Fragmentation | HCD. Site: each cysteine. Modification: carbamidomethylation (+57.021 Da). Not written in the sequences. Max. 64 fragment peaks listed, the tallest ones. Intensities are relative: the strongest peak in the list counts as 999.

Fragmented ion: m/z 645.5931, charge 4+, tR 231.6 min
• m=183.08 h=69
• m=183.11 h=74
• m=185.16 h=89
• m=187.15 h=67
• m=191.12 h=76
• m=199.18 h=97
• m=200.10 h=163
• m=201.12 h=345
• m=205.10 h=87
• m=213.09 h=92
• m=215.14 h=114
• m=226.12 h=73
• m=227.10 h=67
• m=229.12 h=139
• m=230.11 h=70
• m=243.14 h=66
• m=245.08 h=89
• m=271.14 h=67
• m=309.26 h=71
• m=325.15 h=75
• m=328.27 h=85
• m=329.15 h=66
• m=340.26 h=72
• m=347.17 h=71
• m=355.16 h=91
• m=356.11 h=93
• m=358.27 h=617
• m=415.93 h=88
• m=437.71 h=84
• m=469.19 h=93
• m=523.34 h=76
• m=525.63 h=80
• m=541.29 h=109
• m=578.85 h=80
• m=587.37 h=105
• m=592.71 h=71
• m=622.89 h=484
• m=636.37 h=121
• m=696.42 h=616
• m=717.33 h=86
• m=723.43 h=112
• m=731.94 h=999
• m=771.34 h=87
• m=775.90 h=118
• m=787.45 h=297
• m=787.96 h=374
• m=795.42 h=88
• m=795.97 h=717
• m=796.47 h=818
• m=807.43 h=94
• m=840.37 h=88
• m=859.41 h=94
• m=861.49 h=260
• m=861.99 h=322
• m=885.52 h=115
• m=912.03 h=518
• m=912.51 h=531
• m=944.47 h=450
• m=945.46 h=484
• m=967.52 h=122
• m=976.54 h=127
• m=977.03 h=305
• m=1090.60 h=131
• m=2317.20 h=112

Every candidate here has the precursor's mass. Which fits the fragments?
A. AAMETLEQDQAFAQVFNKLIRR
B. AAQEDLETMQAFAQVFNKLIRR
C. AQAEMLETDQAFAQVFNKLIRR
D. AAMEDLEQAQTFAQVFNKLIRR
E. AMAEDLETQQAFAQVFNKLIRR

B. Number of matched b and y ions: 6 for A, 11 for B, 9 for C, 4 for D and 6 for E.

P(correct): 98%
Assigned peaks: y8^2+ 523.34, y9^2+ 587.37, y10^2+ 622.89, y11^2+ 696.42, y12^2+ 731.94, y13^2+ 795.97, y14^2+ 861.49, y15^2+ 912.03, y16^2+ 976.54, y18^2+ 1090.60, b3 271.14, y9-NH3^2+ 578.85, y12-NH3^2+ 723.43, y13-NH3^2+ 787.45, y16-H2O^2+ 967.52, b8-H2O 840.37, internal AQE 329.15, internal QAF 347.17, y13-NH3^2+ iso1 787.96, y13^2+ iso1 796.47, y14^2+ iso1 861.99